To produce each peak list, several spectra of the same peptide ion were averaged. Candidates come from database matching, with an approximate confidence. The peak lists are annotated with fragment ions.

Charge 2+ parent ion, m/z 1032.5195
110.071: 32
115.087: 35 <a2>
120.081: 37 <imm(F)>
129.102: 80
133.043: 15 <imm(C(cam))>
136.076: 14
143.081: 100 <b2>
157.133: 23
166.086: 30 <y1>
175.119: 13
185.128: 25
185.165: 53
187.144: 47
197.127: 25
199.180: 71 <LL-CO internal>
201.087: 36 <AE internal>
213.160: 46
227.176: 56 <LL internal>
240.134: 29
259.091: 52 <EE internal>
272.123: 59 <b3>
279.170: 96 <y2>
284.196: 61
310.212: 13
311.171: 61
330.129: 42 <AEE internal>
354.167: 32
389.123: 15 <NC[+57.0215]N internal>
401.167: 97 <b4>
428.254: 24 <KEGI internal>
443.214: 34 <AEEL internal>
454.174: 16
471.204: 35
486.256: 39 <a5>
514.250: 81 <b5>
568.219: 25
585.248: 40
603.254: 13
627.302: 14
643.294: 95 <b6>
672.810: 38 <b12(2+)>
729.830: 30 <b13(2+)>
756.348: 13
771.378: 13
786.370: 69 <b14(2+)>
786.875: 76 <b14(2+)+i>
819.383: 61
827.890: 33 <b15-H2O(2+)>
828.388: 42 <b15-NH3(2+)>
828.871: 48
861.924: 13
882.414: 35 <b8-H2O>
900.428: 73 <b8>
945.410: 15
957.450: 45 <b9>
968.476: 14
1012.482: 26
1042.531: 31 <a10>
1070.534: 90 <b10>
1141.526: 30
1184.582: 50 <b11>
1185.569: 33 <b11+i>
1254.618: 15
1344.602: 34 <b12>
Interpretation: AAEELEKEGINC[+57.0215]NLTLLF
P(correct): 0.99
Runners-up: nothing close
Elemental formula: C90H146N22O31S; From protein: Transaldolase A (talA, P0A867); Location: 141-158; Order not shown by the fragments: K7-E8, T15-L16

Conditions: Sample from Escherichia coli. Fragmentation method: HCD.